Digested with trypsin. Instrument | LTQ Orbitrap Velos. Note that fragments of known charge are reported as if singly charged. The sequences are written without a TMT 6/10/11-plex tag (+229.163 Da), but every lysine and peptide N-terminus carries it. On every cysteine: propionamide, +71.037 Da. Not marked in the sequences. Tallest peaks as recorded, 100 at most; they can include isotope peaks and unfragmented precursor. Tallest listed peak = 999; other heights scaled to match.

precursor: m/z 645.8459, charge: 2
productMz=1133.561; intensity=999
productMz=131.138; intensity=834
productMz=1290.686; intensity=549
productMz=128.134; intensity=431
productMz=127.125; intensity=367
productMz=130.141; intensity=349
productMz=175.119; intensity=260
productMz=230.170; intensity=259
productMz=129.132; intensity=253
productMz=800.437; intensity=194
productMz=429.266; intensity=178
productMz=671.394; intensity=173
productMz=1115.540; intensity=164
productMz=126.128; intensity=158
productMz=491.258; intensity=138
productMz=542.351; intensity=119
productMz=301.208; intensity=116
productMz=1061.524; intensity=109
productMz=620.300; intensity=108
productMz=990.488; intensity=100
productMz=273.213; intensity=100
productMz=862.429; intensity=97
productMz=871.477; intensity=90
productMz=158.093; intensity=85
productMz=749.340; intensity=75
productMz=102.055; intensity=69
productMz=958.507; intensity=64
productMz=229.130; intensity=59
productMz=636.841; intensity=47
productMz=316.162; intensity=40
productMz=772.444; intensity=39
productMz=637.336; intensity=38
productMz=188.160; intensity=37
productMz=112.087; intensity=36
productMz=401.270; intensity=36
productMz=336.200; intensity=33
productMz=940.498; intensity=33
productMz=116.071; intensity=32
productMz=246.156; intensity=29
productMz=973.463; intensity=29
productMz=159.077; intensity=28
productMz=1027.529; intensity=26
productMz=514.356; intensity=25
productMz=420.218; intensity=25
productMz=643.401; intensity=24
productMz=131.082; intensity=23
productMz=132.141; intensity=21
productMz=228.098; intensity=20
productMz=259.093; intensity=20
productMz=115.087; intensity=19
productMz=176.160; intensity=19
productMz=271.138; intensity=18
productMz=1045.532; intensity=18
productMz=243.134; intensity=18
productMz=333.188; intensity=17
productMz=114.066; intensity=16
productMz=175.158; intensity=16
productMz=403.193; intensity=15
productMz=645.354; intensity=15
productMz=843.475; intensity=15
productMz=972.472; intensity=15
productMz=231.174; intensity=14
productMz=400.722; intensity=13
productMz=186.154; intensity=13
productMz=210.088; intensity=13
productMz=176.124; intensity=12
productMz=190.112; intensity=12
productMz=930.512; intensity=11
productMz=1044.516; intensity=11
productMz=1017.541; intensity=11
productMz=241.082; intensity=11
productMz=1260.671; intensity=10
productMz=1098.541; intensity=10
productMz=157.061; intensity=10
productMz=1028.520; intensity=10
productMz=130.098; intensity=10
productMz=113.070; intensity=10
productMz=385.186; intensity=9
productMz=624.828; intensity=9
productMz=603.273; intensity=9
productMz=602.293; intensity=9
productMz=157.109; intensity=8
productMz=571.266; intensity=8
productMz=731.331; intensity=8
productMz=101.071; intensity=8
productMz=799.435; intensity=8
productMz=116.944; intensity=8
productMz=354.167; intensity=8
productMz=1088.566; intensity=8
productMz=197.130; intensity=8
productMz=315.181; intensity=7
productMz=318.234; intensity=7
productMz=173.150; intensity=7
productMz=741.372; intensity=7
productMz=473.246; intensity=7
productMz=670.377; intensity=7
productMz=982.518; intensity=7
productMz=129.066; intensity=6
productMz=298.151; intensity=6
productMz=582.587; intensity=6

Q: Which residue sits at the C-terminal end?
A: Arginine, symbol R.

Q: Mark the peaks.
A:
m/z 175.119: y1 +R
m/z 246.156: y2 +A
m/z 333.188: y3 +S
m/z 420.218: y4 +S
m/z 491.258: y5 +A
m/z 620.300: y6 +E
m/z 749.340: y7 +E
m/z 862.429: y8 +L
m/z 990.488: y9 +Q
m/z 301.208: b1 +A
m/z 429.266: b2 +Q
m/z 542.351: b3 +L
m/z 671.394: b4 +E
m/z 800.437: b5 +E
m/z 871.477: b6 +A
m/z 958.507: b7 +S
m/z 1045.532: b8 +S
m/z 157.109: y1-H2O
m/z 158.093: y1-NH3
m/z 229.130: y2-NH3
m/z 315.181: y3-H2O
m/z 316.162: y3-NH3
m/z 403.193: y4-NH3
m/z 473.246: y5-H2O
m/z 602.293: y6-H2O
m/z 603.273: y6-NH3
m/z 731.331: y7-H2O
m/z 972.472: y9-H2O
m/z 973.463: y9-NH3
m/z 940.498: b7-H2O
m/z 1027.529: b8-H2O
m/z 1028.520: b8-NH3
m/z 273.213: a1
m/z 401.270: a2
m/z 514.356: a3
m/z 643.401: a4
m/z 772.444: a5
m/z 843.475: a6
m/z 930.512: a7
m/z 1017.541: a8
m/z 636.841: prec-H2O++
m/z 1290.686: prec
m/z 131.082: internal AS-CO
m/z 159.077: internal AS
m/z 241.082: internal EE-H2O
m/z 243.134: internal LE
m/z 259.093: internal EE
m/z 101.071: imm. Q
m/z 102.055: imm. E
m/z 112.087: imm. R-NH3
m/z 230.170: intact tag
m/z 126.128: tag reporter
m/z 127.125: tag reporter
m/z 128.134: tag reporter
m/z 129.132: tag reporter
m/z 130.141: tag reporter
m/z 131.138: tag reporter
m/z 132.141: tag reporter isotope
m/z 176.124: y1 isotope
m/z 231.174: intact tag isotope

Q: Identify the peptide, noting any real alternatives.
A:
1. AQLEEASSAR: 0.99